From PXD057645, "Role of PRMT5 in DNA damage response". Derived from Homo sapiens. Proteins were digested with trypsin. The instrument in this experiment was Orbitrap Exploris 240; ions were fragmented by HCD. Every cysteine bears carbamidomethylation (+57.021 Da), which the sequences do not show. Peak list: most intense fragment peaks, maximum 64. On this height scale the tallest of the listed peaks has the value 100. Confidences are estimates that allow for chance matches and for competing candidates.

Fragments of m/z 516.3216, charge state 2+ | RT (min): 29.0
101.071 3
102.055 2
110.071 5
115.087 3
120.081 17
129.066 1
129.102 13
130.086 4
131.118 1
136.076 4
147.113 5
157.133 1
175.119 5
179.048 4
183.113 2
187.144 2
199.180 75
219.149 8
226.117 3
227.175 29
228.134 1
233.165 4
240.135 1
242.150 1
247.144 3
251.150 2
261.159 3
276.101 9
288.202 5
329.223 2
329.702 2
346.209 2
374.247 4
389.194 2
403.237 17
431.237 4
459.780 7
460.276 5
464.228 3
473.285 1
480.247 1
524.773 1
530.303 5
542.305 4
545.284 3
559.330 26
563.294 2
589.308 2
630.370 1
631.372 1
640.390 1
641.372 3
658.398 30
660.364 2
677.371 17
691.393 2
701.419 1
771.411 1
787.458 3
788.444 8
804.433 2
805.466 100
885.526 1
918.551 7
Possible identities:
#1 IIFVGRAQK	80%
#2 LIFVGRAQK	20%
Assignments (top candidate): 101.071 imm Q, 120.081 imm F, 129.102 y1-H2O, 130.086 y1-NH3, 147.113 y1, 199.180 a2, 219.149 FV-CO internal, 227.175 b2, 233.165 IF-CO internal, 247.144 FV internal, 261.159 IF internal, 329.702 y6²⁺, 346.209 y3, 374.247 b3, 403.237 y7²⁺, 459.780 y8²⁺, 542.305 y5-NH3, 559.330 y5, 641.372 y6-NH3, 658.398 y6, 788.444 y7-NH3, 805.466 y7, 885.526 b8, 918.551 y8